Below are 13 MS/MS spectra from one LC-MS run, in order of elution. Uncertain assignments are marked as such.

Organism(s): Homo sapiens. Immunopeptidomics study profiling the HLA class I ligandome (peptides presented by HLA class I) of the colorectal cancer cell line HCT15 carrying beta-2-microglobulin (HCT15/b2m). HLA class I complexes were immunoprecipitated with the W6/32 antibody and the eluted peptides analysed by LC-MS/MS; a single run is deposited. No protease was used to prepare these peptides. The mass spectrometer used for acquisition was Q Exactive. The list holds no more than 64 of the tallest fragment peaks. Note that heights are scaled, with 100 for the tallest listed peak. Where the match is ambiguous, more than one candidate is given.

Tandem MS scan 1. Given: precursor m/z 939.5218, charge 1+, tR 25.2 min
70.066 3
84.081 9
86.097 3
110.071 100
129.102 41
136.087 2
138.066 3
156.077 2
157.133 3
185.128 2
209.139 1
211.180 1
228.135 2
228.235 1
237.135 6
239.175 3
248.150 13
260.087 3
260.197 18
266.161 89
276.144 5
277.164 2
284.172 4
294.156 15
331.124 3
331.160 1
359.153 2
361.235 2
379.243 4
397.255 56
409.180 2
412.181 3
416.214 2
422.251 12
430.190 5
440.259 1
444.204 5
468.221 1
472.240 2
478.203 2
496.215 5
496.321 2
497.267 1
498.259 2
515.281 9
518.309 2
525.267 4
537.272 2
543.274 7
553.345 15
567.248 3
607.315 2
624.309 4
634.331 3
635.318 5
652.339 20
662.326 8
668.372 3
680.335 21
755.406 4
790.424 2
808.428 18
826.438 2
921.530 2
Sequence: ALSDGVHKI (prob. 0.99)
Mass error: -4.3 ppm
Residues the ladder does not order: A1-L2
Peaks accounted for:
| m/z | ion |
|---|---|
| 84.081 | immonium K-NH3 |
| 86.097 | immonium L/I |
| 110.071 | immonium H |
| 157.133 | a2 |
| 185.128 | b2 |
| 209.139 | internal-VH-CO |
| 237.135 | internal-VH |
| 260.087 | internal-SDG |
| 260.197 | y2 |
| 266.161 | internal-HK |
| 294.156 | internal-GVH |
| 359.153 | internal-SDGV |
| 379.243 | y3-H2O |
| 397.255 | y3 |
| 409.180 | internal-DGVH |
| 416.214 | a5 |
| 422.251 | internal-GVHK |
| 444.204 | b5 |
| 496.321 | y4 |
| 515.281 | a6 |
| 525.267 | b6-H2O |
| 543.274 | b6 |
| 553.345 | y5 |
| 652.339 | a7 |
| 662.326 | b7-H2O |
| 668.372 | y6 |
| 680.335 | b7 |
| 755.406 | y7 |
| 790.424 | b8-H2O |
| 808.428 | b8 |

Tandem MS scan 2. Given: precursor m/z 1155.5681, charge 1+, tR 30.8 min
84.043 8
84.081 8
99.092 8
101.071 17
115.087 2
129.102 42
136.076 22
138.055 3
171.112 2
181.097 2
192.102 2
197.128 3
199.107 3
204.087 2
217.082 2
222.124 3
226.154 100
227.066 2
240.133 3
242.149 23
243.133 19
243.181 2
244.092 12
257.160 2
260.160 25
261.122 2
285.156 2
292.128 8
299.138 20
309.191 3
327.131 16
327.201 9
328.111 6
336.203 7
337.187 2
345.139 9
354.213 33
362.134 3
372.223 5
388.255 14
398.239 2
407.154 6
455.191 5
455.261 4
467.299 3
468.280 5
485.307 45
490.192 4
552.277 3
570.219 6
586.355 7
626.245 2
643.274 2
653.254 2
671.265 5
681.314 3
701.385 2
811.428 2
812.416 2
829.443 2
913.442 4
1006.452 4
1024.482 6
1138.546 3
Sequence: YYQDTPKQI (prob. 0.99)
Mass error: +0.0 ppm
Residues the ladder does not order: Q8-I9
Peaks accounted for:
| m/z | ion |
|---|---|
| 84.043 | immonium Q-NH3 |
| 84.081 | immonium K-NH3 |
| 101.071 | immonium Q |
| 136.076 | immonium Y |
| 242.149 | y2-H2O |
| 260.160 | y2 |
| 299.138 | a2 |
| 309.191 | internal-TPK-H2O |
| 327.131 | b2 |
| 327.201 | internal-TPK |
| 345.139 | internal-QDT |
| 354.213 | internal-PKQ |
| 388.255 | y3 |
| 407.154 | internal-YQD |
| 455.191 | b3 |
| 455.261 | internal-TPKQ |
| 467.299 | y4-H2O |
| 468.280 | y4-NH3 |
| 485.307 | y4 |
| 570.219 | b4 |
| 586.355 | y5 |
| 643.274 | a5 |
| 653.254 | b5-H2O |
| 671.265 | b5 |
| 701.385 | y6 |
| 811.428 | y7-H2O |
| 812.416 | y7-NH3 |
| 829.443 | y7 |
| 1006.452 | b8-H2O |
| 1138.546 | precursor-NH3 |

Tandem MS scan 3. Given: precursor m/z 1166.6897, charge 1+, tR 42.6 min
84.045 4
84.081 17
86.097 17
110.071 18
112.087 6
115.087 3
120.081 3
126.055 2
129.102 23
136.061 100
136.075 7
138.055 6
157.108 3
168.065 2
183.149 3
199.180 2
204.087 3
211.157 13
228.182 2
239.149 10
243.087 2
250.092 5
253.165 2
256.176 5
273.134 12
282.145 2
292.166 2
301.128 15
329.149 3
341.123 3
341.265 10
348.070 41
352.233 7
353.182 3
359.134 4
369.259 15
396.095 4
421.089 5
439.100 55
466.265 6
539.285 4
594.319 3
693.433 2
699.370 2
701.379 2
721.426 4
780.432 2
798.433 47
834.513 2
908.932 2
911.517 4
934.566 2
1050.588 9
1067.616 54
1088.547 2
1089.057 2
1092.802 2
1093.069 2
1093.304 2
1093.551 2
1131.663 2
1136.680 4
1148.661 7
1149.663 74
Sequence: RVLPPSALQSV (prob. 0.99)
Mass error: +0.4 ppm
Residues the ladder does not order: R1-V2, P5-A7, Q9-V11
Peaks accounted for:
| m/z | ion |
|---|---|
| 84.045 | immonium Q-NH3 |
| 86.097 | immonium L/I |
| 112.087 | immonium R-NH3 |
| 228.182 | a2 |
| 256.176 | b2 |
| 282.145 | internal-PPS |
| 341.265 | a3 |
| 353.182 | internal-PPSA |
| 369.259 | b3 |
| 466.265 | internal-PPSAL |
| 594.319 | internal-PPSALQ |
| 693.433 | a7 |
| 701.379 | y7 |
| 721.426 | b7 |
| 798.433 | y8 |
| 834.513 | b8 |
| 911.517 | y9 |
| 1149.663 | precursor-NH3 |

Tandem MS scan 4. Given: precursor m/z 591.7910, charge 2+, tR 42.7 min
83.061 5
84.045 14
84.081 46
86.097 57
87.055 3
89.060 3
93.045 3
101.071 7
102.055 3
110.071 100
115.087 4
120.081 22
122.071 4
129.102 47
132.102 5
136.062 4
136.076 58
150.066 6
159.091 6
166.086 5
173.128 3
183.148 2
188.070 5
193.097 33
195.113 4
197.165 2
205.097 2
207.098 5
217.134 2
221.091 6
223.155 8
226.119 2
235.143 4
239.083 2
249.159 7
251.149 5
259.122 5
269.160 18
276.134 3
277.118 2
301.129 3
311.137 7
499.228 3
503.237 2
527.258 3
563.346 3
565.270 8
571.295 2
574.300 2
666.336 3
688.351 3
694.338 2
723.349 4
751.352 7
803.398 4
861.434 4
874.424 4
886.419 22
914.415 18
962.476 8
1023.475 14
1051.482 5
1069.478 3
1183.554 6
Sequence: GYTSRWYHL (prob. 0.90)
Mass error: +4.8 ppm
Residues the ladder does not order: G1-Y2, S4-R5
Peaks accounted for:
| m/z | ion |
|---|---|
| 86.097 | immonium L/I |
| 110.071 | immonium H |
| 132.102 | y1 |
| 136.076 | immonium Y |
| 159.091 | immonium W |
| 193.097 | a2 |
| 221.091 | b2 |
| 251.149 | y2-H2O |
| 269.160 | y2 |
| 301.129 | internal-YH |
| 565.270 | b5 |
| 751.352 | b6 |
| 861.434 | y6 |
| 886.419 | a7 |
| 914.415 | b7 |
| 962.476 | y7 |
| 1023.475 | a8 |
| 1051.482 | b8 |

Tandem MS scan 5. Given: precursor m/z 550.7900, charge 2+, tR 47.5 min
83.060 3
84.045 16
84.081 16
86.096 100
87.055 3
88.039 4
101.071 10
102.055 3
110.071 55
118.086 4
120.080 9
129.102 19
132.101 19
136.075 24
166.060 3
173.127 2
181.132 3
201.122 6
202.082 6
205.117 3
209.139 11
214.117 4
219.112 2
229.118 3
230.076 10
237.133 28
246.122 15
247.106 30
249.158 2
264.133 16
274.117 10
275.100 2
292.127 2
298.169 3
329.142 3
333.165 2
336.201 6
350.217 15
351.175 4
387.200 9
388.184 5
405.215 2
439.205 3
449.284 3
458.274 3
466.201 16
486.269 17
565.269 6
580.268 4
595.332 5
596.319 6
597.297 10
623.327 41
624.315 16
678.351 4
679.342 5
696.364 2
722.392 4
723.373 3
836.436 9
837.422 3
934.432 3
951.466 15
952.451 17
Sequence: QYLVHVNDL (prob. 0.99)
Mass error: -0.7 ppm
Residues the ladder does not order: Q1-Y2, H5-D8
Peaks accounted for:
| m/z | ion |
|---|---|
| 84.045 | immonium Q-NH3 |
| 86.096 | immonium L/I |
| 87.055 | immonium N |
| 88.039 | immonium D |
| 101.071 | a1 |
| 110.071 | immonium H |
| 132.101 | y1 |
| 136.075 | immonium Y |
| 202.082 | internal-ND-CO |
| 209.139 | internal-VH-CO |
| 214.117 | internal-VN |
| 229.118 | y2-H2O |
| 230.076 | internal-ND |
| 237.133 | internal-VH |
| 264.133 | a2 |
| 274.117 | b2-H2O |
| 275.100 | b2-NH3 |
| 292.127 | b2 |
| 329.142 | internal-VND |
| 336.201 | internal-VHV |
| 350.217 | internal-LVH |
| 351.175 | internal-HVN |
| 387.200 | b3-H2O |
| 388.184 | b3-NH3 |
| 405.215 | b3 |
| 449.284 | internal-LVHV |
| 466.201 | internal-HVND |
| 486.269 | b4-H2O |
| 580.268 | y5-NH3 |
| 597.297 | y5 |
| 623.327 | b5-H2O |
| 624.315 | b5-NH3 |
| 678.351 | y6-H2O |
| 679.342 | y6-NH3 |
| 696.364 | y6 |
| 722.392 | b6-H2O |
| 723.373 | b6-NH3 |
| 836.436 | b7-H2O |
| 837.422 | b7-NH3 |
| 951.466 | b8-H2O |
| 952.451 | b8-NH3 |

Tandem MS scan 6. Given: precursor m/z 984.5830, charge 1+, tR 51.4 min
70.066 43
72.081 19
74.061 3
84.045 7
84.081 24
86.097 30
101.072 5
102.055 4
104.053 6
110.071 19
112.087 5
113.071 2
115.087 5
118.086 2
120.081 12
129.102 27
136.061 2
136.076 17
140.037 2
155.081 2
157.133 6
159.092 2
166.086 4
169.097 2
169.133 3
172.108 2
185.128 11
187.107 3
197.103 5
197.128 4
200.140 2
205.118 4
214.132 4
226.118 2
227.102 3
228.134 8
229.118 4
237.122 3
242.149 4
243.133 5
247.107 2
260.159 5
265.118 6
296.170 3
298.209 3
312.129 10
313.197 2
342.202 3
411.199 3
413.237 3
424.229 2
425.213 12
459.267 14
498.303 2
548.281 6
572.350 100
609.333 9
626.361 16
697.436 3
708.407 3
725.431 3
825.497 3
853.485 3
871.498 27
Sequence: ALLDGRVQL (prob. 0.95)
Mass error: -0.7 ppm
Residues the ladder does not order: A1-L2, G5-R6
Peaks accounted for:
| m/z | ion |
|---|---|
| 72.081 | immonium V |
| 84.045 | immonium Q-NH3 |
| 86.097 | immonium L/I |
| 101.072 | immonium Q |
| 112.087 | immonium R-NH3 |
| 157.133 | a2 |
| 185.128 | b2 |
| 242.149 | y2-H2O |
| 260.159 | y2 |
| 298.209 | b3 |
| 313.197 | internal-GRV |
| 342.202 | internal-LLD |
| 413.237 | b4 |
| 498.303 | y4-NH3 |
| 572.350 | y5 |
| 609.333 | b6-NH3 |
| 626.361 | b6 |
| 697.436 | a7 |
| 708.407 | b7-NH3 |
| 725.431 | b7 |
| 853.485 | b8 |

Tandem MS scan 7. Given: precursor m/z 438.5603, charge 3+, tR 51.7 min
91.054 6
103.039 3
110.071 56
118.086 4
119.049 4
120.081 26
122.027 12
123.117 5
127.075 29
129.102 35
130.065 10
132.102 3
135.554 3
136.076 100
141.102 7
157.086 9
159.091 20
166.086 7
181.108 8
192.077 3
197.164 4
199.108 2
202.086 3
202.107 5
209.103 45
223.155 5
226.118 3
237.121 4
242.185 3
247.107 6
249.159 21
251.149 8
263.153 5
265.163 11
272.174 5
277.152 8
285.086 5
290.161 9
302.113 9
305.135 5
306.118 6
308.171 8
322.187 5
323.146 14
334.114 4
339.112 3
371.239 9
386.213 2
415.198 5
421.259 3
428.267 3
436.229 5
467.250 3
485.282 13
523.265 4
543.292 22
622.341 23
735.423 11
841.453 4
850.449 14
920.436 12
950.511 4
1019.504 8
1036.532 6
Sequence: KLWDINAHITC (prob. 0.99)
Mass error: -0.5 ppm
Residues the ladder does not order: K1-L2, I5-A7, H8-T10
Peaks accounted for:
| m/z | ion |
|---|---|
| 110.071 | immonium H |
| 122.027 | y1 |
| 159.091 | immonium W |
| 242.185 | b2 |
| 428.267 | b3 |
| 543.292 | b4 |
| 841.453 | b7 |

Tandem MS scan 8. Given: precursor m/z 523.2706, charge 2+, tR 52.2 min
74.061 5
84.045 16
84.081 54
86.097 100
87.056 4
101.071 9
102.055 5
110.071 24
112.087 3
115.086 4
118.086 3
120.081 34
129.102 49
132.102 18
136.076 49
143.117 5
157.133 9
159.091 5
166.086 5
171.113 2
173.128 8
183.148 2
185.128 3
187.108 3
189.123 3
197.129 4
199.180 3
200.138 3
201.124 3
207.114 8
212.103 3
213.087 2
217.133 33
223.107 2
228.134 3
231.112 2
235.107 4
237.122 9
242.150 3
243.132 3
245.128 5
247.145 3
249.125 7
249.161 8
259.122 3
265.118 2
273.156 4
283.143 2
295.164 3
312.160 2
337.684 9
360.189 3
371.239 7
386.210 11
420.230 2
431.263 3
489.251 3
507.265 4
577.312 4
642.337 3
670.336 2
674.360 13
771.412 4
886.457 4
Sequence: PFSGKSFYL (prob. 0.65); anything else (prob. 0.35)
Peaks accounted for:
| m/z | ion |
|---|---|
| 84.081 | immonium K-NH3 |
| 86.097 | immonium L/I |
| 120.081 | immonium F |
| 132.102 | y1 |
| 136.076 | immonium Y |
| 217.133 | a2 |
| 245.128 | b2 |
| 273.156 | internal-SGK |
| 295.164 | y2 |
| 360.189 | internal-SGKS |

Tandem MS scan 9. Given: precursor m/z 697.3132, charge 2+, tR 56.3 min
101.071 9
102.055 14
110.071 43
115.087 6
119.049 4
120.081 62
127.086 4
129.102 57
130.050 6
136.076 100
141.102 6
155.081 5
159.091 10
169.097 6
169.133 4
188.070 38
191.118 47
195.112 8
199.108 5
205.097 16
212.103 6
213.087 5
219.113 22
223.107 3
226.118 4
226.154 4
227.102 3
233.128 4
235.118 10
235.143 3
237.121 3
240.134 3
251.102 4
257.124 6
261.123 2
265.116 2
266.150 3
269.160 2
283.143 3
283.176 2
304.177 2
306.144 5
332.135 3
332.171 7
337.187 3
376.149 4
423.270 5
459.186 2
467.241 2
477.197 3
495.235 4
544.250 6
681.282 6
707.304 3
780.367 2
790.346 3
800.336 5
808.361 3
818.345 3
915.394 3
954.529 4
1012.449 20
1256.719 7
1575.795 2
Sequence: AFYPPHPDYTW (prob. 0.99)
Mass error: -1.5 ppm
Residues the ladder does not order: A1-F2, P7-Y9
Peaks accounted for:
| m/z | ion |
|---|---|
| 110.071 | immonium H |
| 120.081 | immonium F |
| 136.076 | immonium Y |
| 159.091 | immonium W |
| 191.118 | a2 |
| 195.112 | internal-PP |
| 205.097 | y1 |
| 213.087 | internal-PD |
| 219.113 | b2 |
| 233.128 | internal-YP-CO |
| 235.118 | internal-PH |
| 237.121 | internal-YT-CO |
| 261.123 | internal-YP |
| 265.116 | internal-YT |
| 306.144 | y2 |
| 332.171 | internal-PPH |
| 376.149 | internal-PDY |
| 477.197 | internal-PDYT |
| 495.235 | internal-YPPH |
| 544.250 | internal-PPHPD |
| 681.282 | y5 |
| 800.336 | y6-H2O |
| 818.345 | y6 |
| 915.394 | y7 |
| 1012.449 | y8 |

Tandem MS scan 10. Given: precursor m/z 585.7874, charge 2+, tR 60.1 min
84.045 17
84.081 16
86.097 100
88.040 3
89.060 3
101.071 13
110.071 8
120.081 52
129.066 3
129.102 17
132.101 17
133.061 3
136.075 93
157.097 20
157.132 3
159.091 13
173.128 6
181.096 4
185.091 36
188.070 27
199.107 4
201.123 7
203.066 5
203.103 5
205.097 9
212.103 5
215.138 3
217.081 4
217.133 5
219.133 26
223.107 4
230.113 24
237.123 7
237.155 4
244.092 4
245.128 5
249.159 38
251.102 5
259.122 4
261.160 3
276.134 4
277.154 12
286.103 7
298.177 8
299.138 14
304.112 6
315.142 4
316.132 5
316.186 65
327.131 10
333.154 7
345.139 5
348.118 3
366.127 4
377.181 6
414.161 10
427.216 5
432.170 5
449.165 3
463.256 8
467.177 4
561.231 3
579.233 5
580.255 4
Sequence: IYSDTQFPSL (prob. 0.99)
Mass error: -0.2 ppm
Residues the ladder does not order: I1-Y2, S3-T5
Peaks accounted for:
| m/z | ion |
|---|---|
| 84.045 | immonium Q-NH3 |
| 86.097 | immonium L/I |
| 88.040 | immonium D |
| 101.071 | immonium Q |
| 120.081 | immonium F |
| 132.101 | y1 |
| 136.075 | immonium Y |
| 157.097 | internal-PS-CO |
| 185.091 | internal-PS |
| 201.123 | y2-H2O |
| 203.066 | internal-SD |
| 212.103 | internal-TQ-H2O |
| 217.081 | internal-DT |
| 217.133 | internal-FP-CO |
| 219.133 | y2 |
| 223.107 | internal-YS-CO |
| 230.113 | internal-TQ |
| 245.128 | internal-FP |
| 249.159 | a2 |
| 251.102 | internal-YS |
| 276.134 | internal-QF |
| 277.154 | b2 |
| 286.103 | internal-SDT-H2O |
| 298.177 | y3-H2O |
| 304.112 | internal-SDT |
| 316.186 | y3 |
| 327.131 | internal-DTQ-H2O |
| 345.139 | internal-DTQ |
| 348.118 | internal-YSD-H2O |
| 366.127 | internal-YSD |
| 377.181 | internal-TQF |
| 432.170 | internal-SDTQ |
| 463.256 | y4 |
| 467.177 | internal-YSDT |
| 580.255 | b5 |

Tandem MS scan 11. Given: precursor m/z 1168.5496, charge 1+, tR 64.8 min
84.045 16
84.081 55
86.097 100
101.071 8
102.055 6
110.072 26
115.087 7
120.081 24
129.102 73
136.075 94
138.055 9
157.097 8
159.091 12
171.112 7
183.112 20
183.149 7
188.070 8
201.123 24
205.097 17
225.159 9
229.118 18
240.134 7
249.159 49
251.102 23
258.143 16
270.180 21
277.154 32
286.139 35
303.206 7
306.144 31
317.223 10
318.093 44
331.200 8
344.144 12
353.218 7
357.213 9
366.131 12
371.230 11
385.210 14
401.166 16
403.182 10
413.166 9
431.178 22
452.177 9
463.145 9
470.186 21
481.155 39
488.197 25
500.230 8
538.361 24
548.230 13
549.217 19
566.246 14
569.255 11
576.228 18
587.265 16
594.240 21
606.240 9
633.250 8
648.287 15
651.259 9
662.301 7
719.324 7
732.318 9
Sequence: IYSDDLGVTW (prob. 0.90)
Mass error: -2.1 ppm
Residues the ladder does not order: I1-Y2, S3-D5, L6-V8
Peaks accounted for:
| m/z | ion |
|---|---|
| 86.097 | immonium L/I |
| 136.075 | immonium Y |
| 159.091 | immonium W |
| 205.097 | y1 |
| 240.134 | internal-GVT-H2O |
| 249.159 | a2 |
| 258.143 | internal-GVT |
| 270.180 | internal-LGV |
| 277.154 | b2 |
| 286.139 | internal-DLG |
| 306.144 | y2 |
| 318.093 | internal-SDD |
| 344.144 | internal-DDL |
| 366.131 | internal-YSD |
| 371.230 | internal-LGVT |
| 385.210 | internal-DLGV |
| 401.166 | internal-DDLG |
| 431.178 | internal-SDDL |
| 481.155 | internal-YSDD |
| 566.246 | a5 |
| 576.228 | b5-H2O |
| 594.240 | b5 |

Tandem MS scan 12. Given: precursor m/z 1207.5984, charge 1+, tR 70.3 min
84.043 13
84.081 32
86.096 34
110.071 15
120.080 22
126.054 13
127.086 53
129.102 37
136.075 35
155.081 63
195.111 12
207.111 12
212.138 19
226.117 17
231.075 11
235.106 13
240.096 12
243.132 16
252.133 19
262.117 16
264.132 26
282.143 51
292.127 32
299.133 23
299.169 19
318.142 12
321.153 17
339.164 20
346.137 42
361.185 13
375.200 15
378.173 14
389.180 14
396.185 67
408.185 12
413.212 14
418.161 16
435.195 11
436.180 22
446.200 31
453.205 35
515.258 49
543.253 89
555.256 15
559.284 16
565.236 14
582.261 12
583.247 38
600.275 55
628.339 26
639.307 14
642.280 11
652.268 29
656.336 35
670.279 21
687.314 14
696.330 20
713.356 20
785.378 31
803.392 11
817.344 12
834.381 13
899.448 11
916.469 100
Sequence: AYGPPSNFLEI (prob. 0.98)
Mass error: -0.8 ppm
Residues the ladder does not order: A1-Y2, P5-N7, L9-I11
Peaks accounted for:
| m/z | ion |
|---|---|
| 84.043 | immonium E-H2O |
| 86.096 | immonium L/I |
| 120.080 | immonium F |
| 136.075 | immonium Y |
| 207.111 | a2 |
| 235.106 | b2 |
| 243.132 | y2-H2O |
| 252.133 | internal-GPP |
| 264.132 | a3 |
| 282.143 | internal-PPS |
| 292.127 | b3 |
| 299.133 | internal-PSN |
| 318.142 | internal-YGP |
| 339.164 | internal-GPPS |
| 361.185 | a4 |
| 375.200 | internal-NFL |
| 389.180 | b4 |
| 396.185 | internal-PPSN |
| 446.200 | internal-PSNF |
| 543.253 | internal-PPSNF |
| 555.256 | b6-H2O |
| 559.284 | internal-PSNFL |
| 656.336 | internal-PPSNFL |
| 670.279 | b7-NH3 |
| 687.314 | b7 |
| 817.344 | b8-NH3 |
| 834.381 | b8 |
| 899.448 | y8-NH3 |
| 916.469 | y8 |

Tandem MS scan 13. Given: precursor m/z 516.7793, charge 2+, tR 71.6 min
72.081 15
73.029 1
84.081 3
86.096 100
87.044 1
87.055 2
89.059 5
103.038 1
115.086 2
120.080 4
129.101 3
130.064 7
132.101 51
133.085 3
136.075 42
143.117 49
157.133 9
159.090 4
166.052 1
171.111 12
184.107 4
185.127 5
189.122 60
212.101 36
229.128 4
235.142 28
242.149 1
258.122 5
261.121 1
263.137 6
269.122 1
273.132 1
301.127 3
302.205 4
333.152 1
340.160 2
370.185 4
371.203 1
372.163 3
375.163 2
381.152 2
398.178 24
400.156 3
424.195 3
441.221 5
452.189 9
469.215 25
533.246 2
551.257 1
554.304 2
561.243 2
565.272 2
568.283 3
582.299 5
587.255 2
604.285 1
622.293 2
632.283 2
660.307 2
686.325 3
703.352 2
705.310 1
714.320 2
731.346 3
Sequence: VYPNWAIGL (prob. 0.99)
Mass error: +0.0 ppm
Residues the ladder does not order: V1-Y2, P3-W5
Peaks accounted for:
| m/z | ion |
|---|---|
| 72.081 | immonium V |
| 86.096 | immonium L/I |
| 87.055 | immonium N |
| 132.101 | y1 |
| 136.075 | immonium Y |
| 157.133 | internal-AI-CO |
| 159.090 | immonium W |
| 171.111 | y2-H2O |
| 184.107 | internal-PN-CO |
| 185.127 | internal-AI |
| 189.122 | y2 |
| 212.101 | internal-PN |
| 235.142 | a2 |
| 242.149 | internal-AIG |
| 258.122 | internal-WA |
| 261.121 | internal-YP |
| 263.137 | b2 |
| 273.132 | internal-NW-CO |
| 301.127 | internal-NW |
| 302.205 | y3 |
| 371.203 | internal-WAI |
| 372.163 | internal-NWA |
| 375.163 | internal-YPN |
| 398.178 | internal-PNW |
| 469.215 | internal-PNWA |
| 561.243 | internal-YPNW |
| 582.299 | internal-PNWAI |
| 660.307 | b5 |
| 703.352 | a6 |
| 714.320 | b6-NH3 |
| 731.346 | b6 |